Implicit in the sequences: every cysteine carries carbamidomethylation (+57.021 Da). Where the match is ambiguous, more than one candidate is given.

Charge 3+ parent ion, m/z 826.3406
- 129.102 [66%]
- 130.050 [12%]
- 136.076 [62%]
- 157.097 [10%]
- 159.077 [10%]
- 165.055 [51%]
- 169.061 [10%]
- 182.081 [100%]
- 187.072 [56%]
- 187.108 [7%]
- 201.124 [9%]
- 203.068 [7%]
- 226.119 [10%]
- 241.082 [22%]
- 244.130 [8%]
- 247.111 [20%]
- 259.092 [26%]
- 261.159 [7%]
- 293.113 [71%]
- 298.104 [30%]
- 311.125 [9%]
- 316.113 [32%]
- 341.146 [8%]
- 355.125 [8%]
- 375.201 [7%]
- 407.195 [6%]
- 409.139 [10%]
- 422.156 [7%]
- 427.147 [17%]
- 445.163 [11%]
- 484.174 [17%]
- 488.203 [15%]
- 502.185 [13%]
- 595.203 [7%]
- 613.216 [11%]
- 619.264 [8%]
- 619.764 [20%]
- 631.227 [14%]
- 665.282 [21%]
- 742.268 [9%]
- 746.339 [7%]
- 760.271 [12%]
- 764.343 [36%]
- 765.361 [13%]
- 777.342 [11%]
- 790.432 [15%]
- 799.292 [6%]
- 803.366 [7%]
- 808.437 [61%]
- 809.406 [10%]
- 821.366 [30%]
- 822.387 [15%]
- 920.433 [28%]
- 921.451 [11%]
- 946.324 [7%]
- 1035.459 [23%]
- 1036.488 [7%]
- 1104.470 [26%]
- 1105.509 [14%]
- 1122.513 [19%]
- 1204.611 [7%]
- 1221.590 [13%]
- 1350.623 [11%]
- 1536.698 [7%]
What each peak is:
182.08 → y1
311.13 → y2
244.13 → b2
407.20 → b3
665.28 → b5
764.34 → b6
821.37 → b7
920.43 → b8
1035.46 → b9
1122.51 → b10
1350.62 → b12
1536.70 → b14
293.11 → y2-H2O
422.16 → y3-H2O
226.12 → b2-H2O
746.34 → b6-H2O
803.37 → b7-H2O
1104.47 → b10-H2O
298.10 → internal-EGE-H2O
316.11 → internal-EGE
136.08 → Imm-Y
Best hit: KDYEEVGVDSVEGEGEEEGEEY 0.99
Molecular formula: C103H149N23O48
Explained intensity: 44%
Cleavages seen: 12 of 21
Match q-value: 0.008
Stretches of unproven order: K1-D2, V11-E12, G13-E14, G15-E20

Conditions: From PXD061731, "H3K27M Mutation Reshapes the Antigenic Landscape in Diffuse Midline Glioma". This sample is of Homo sapiens origin. Experimental condition: strain: BT245; material: cells; genotype: H3K27M knockout (mutant H3F3A allele disrupted); health: diffuse midline glioma, H3K27-altered; treatment: untreated; medium: tumour stem medium; extract: HLA class I immunoprecipitation (W6/32). The workflow contained no protease digestion step. Fragmentation: HCD; instrument: Orbitrap Exploris 480.